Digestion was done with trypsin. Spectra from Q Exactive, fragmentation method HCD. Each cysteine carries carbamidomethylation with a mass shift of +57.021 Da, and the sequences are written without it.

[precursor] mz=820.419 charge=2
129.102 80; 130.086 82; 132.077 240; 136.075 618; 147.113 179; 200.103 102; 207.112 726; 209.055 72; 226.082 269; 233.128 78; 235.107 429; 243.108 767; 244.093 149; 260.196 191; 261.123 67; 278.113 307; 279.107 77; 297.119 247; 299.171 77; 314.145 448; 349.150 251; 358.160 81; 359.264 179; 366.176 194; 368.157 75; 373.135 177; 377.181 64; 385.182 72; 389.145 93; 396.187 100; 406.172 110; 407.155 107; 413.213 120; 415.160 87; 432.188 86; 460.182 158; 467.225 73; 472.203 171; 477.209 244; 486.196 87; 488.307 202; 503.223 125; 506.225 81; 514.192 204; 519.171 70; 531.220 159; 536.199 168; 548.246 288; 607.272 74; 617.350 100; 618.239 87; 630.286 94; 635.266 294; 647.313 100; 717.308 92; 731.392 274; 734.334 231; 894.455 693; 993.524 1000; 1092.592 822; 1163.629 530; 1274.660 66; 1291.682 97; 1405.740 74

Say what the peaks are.
147.113: y1 +K, 260.196: y2 +I, 359.264: y3 +V, 488.307: y4 +E, 617.350: y5 +E, 731.392: y6 +N, 894.455: y7 +Y, 993.524: y8 +V, 1092.592: y9 +V, 1163.629: y10 +A, 1291.682: y11 +Q, 1405.740: y12 +N, 235.107: b2 +AY, 349.150: b3 +N, 477.209: b4 +Q, 548.246: b5 +A, 647.313: b6 +V, 129.102: y1-H2O, 130.086: y1-NH3, 1274.660: y11-NH3, 460.182: b4-NH3, 531.220: b5-NH3, 630.286: b6-NH3, 207.112: a2, 200.103: internal QA, 226.082: internal NE-H2O, 243.108: internal NQ, 244.093: internal NE, 278.113: internal YN, 299.171: internal QAV, 314.145: internal NQA, 358.160: internal EEV, 373.135: internal NEE, 377.181: internal VYN, 389.145: internal YNE-H2O, 406.172: internal YNQ, 407.155: internal YNE, 413.213: internal NQAV, 472.203: internal NEEV, 506.225: internal VYNE, 536.199: internal YNEE, 136.075: Y immonium

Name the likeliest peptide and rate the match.
AYNQAVVYNEEVIK
How sure: 0.99

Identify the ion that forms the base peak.
What appears at m/z 993.524 is y8, namely the last 8 residues (VYNEEVIK), charge 1+.

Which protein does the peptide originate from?
Extracellular solute-binding protein family 1 (Cst_c04690, L7VLV4, Thermoclostridium stercorarium), residues 175 to 188.

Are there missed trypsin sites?
Count: 0.

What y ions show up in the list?
y1, y2, y3, y4, y5, y6, y7, y8, y9, y10, y11 and y12.